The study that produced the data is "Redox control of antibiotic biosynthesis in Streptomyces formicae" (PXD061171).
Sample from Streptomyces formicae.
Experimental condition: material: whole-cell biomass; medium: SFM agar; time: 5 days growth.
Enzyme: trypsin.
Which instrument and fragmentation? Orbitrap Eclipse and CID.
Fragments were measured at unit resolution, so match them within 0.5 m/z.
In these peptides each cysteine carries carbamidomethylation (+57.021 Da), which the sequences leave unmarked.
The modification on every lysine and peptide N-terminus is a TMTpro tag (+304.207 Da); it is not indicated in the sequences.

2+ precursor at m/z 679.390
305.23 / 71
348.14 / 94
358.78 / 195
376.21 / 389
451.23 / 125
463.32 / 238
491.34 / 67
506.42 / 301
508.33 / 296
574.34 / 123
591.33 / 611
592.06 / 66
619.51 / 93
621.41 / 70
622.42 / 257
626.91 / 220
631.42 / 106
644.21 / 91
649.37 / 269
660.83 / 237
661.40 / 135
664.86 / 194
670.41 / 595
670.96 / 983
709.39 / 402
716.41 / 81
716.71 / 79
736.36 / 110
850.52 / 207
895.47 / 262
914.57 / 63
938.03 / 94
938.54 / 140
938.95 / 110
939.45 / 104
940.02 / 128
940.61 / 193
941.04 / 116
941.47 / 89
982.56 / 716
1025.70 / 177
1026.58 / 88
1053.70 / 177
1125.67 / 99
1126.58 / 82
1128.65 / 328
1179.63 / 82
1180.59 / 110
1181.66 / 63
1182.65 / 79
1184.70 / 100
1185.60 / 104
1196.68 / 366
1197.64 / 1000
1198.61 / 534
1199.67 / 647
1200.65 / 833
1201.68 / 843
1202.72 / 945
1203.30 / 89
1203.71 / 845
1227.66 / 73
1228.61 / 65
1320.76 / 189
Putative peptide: ASWSNGK - 99%
Mods: only the fixed ones
Formula: C48[13C]14H98N12[15N]4O17
Matched intensity: 25%
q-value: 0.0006
Organism: Streptomyces formicae
Explained peaks: 348.14 a(1) | 376.21 b(1) | 451.23 y(1) | 463.32 b(2) | 491.34 y(2)-NH3 | 508.33 y(2) | 621.41 a(3) | 622.42 y(3) | 631.42 b(3)-H2O | 649.37 b(3) | 670.41 p-H2O^2 | 709.39 y(4) | 736.36 b(4) | 850.52 b(5) | 895.47 y(5) | 982.56 y(6)